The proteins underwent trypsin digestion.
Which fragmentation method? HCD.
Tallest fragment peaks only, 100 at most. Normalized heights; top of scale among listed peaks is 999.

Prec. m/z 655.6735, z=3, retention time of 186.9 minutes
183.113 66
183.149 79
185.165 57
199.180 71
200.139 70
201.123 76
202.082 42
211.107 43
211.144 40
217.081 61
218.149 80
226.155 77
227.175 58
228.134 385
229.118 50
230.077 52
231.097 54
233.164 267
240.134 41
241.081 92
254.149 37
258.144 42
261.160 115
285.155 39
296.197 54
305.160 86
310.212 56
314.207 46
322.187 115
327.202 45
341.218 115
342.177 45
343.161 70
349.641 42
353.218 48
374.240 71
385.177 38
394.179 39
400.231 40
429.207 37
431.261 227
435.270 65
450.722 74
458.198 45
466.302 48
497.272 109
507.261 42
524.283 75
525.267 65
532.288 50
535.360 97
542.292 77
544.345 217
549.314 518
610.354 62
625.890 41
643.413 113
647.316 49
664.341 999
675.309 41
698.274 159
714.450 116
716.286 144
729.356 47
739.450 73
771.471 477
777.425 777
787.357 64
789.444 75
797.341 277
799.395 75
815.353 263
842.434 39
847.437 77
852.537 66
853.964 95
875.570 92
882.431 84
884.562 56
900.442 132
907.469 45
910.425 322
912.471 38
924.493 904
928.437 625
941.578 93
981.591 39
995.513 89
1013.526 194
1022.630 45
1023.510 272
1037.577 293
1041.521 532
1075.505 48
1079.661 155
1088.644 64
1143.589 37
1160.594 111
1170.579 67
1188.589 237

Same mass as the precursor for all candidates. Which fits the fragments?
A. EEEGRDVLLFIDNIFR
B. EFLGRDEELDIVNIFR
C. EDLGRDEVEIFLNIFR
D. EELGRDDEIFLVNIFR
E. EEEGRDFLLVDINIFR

Option A.

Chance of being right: 99%
Explained peaks: 664.34 y5; 924.49 y7; 777.43 y6; 928.44 b8; 1041.52 b9; 549.31 y4; 910.43 b8-H2O; 1037.58 y8; 797.34 b7-H2O; 1023.51 b9-H2O; 233.16 int LF-CO; 815.35 b7; 1188.59 b10; 1013.53 a9; 698.27 b6-H2O; 716.29 b6; 900.44 a8; 322.19 y2; 261.16 int LF; 1160.59 a10; 853.96 y14++; 241.08 b2-H2O; 305.16 y2-NH3; 201.12 int ID-CO; 789.44 y13++; 199.18 int LL-CO; 343.16 int IDN; 1170.58 b10-H2O; 435.27 y3; 787.36 a7; 227.18 int LL; 231.10 a2; 230.08 int DN; 532.29 y4-NH3; 229.12 int ID; 647.32 y5-NH3; 458.20 int EGRD; 907.47 y7-NH3; 202.08 int DN-CO; 349.64 b6-H2O++
Looks chimeric with: LNLPKPLVFGLGAVLGGVAK/3 at m/z 655.07, with 218.15 y2; 228.13 b2; 341.22 b3; 374.24 y4; 431.26 y5; 544.35 y6; 643.41 y7; 714.45 y8; 771.47 y9; 875.57 b8; 884.56 y10; 941.58 y11; 1079.66 b10; 1088.64 y12